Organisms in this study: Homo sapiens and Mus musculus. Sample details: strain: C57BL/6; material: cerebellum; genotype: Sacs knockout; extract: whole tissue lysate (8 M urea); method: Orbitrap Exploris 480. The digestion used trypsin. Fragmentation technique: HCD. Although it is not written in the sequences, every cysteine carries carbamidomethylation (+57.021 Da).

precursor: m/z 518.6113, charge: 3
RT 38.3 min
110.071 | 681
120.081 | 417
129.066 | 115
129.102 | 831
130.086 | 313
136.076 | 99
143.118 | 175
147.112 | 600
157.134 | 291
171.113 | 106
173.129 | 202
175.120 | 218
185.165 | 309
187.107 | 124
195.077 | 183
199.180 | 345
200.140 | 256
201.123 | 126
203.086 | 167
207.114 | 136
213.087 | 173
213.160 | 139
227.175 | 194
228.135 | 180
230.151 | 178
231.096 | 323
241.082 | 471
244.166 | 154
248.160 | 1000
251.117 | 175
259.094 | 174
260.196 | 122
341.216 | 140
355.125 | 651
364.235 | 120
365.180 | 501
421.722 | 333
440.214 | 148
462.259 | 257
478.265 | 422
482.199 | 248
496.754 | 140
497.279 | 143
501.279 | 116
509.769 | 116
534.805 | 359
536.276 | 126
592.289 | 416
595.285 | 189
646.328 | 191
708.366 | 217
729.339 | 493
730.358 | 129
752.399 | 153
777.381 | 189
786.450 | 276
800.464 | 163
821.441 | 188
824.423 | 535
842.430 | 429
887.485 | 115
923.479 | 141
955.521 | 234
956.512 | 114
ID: EENILIIHGTADTK - 50%; else EENLLIIHGTADTK - 50%
These differ only by I and L, which have the same mass.
Neutral mass: 1552.812 Da
Fragment matches for the leading candidate: 147.11 y1, 248.16 y2, 592.29 y6, 365.18 y7 2+, 842.43 y8, 421.72 y8 2+, 955.52 y9, 478.27 y9 2+, 534.81 y10 2+, 259.09 b2, 129.10 y1-H2O, 130.09 y1-NH3, 230.15 y2-H2O, 824.42 y8-H2O, 241.08 b2-H2O, 355.13 b3-H2O, 501.28 b9-H2O 2+, 231.10 a2, 199.18 internal IL-CO, 200.14 internal NI-CO, 227.18 internal IL, 228.14 internal NI, 341.22 internal NIL, 364.24 internal IIH, 110.07 imm(H)